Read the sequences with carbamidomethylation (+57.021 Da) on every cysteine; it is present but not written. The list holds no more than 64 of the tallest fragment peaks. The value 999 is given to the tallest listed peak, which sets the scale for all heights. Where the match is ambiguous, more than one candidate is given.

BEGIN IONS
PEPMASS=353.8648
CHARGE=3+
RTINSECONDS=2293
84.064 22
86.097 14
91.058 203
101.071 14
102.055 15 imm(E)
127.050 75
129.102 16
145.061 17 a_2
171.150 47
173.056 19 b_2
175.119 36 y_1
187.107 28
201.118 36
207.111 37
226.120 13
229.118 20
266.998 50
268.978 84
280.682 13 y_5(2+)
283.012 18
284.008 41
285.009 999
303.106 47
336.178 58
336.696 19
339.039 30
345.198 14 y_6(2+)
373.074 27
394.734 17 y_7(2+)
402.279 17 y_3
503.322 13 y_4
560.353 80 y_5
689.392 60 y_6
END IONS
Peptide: GDVVEGTVKR [probable, 90%]
Modifications: none | Chemical formula: C44H78N14O16 | Monoisotopic mass: 1058.5720 Da | Share of listed intensity explained: 14% | Bond coverage: 7 of 9 | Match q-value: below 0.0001 | Species: Streptococcus pneumoniae | Stretches of unproven order: G1-D2, V8-K9

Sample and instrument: The study covers Streptococcus pneumoniae TIGR4 and Streptococcus pneumoniae D39. Proteins were subjected to digestion with trypsin. The mass spectrometer was Q Exactive HF.